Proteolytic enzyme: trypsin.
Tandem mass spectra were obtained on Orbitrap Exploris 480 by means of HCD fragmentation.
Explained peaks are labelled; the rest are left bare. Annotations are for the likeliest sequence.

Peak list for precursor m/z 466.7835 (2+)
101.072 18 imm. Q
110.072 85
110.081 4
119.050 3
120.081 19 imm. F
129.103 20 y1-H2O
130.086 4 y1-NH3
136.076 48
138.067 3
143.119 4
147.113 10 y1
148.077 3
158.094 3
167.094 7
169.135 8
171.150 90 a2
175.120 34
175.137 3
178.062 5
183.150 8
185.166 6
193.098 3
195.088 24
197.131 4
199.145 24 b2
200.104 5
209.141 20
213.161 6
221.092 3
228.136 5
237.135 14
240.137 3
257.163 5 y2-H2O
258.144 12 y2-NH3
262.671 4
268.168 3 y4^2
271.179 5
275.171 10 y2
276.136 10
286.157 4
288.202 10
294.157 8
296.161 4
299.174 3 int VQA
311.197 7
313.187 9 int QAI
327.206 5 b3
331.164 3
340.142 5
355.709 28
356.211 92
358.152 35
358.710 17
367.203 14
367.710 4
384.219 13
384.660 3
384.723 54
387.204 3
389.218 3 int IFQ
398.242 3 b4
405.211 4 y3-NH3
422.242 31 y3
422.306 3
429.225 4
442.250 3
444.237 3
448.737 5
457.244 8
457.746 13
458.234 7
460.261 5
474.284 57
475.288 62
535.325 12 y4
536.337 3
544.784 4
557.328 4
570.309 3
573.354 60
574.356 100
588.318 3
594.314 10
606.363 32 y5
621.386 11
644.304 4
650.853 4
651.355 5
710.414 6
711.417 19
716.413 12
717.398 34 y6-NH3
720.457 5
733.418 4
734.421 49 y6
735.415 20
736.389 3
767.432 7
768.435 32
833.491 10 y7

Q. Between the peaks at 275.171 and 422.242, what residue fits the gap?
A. The spacing comes out at 147.071. That corresponds to phenylalanine (F), residue mass 147.068.

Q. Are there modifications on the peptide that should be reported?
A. No.

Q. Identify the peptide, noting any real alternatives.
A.
#1 VVQAIFQK, probability 99%

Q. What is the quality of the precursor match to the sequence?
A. The expected m/z is 466.7818, making the error +3.6 ppm.

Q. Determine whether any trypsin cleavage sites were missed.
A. It has none.

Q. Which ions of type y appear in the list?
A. y1, y2, y3, y4, y5, y6 and y7.

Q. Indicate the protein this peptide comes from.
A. Methionine--tRNA ligase (metG, A0A6N7IUB2, Desulfofundulus thermobenzoicus), residues 103 to 110 (other genes whose proteins hold it: 1).